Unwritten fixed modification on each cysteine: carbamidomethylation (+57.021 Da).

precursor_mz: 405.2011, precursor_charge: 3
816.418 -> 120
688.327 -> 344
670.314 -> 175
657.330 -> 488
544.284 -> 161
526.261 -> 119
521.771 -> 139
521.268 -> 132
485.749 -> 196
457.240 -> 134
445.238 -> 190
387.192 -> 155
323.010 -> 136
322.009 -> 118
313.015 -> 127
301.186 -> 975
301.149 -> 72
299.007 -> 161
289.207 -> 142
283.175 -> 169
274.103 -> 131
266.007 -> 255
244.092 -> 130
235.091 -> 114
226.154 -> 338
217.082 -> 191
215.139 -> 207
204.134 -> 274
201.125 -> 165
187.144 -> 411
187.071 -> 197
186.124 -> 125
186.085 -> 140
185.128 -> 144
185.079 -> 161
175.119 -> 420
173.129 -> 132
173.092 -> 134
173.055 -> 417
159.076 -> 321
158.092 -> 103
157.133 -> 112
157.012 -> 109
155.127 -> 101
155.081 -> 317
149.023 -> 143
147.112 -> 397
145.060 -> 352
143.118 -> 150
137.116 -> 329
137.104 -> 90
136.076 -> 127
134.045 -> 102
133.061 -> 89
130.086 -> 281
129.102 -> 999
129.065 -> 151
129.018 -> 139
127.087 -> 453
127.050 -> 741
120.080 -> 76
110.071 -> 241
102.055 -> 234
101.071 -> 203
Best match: GDAGPKGADGSPGK 0.99
Error: +6.6 ppm | Bonds covered: 9 of 13 | From protein: Collagen alpha-1(I) chain (COL1A1, P02452) | Residues: 746-759 | Precursor neutral mass: 1212.581 Da | Residues whose order the peaks leave open: G1-D2, G7-D9, G10-S11
Fragment matches: 129.102 is y(1)-18, 301.186 is y(3), 173.055 is b(2), 147.112 is y(1), 145.060 is a(2), 688.327 is y(8), 130.086 is y(1)-17, 204.134 is y(2), 485.749 is y(11)^2, 445.238 is y(5), 670.314 is y(8)-18, 283.175 is y(3)-18, 521.771 is y(12)^2 isotope, 457.240 is y(10)^2, 521.268 is y(12)^2, 244.092 is b(3), 186.124 is y(2)-18, 816.418 is y(9), 526.261 is b(6)

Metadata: Biological source: Homo sapiens. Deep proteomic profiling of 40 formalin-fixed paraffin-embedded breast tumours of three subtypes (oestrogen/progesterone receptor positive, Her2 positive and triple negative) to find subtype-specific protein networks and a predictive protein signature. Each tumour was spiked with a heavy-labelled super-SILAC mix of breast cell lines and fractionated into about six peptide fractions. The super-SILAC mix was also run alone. Experimental condition: material: breast tumour tissue (FFPE) spiked with super-SILAC mix. Cleavage enzyme: trypsin. Which fragmentation method? HCD.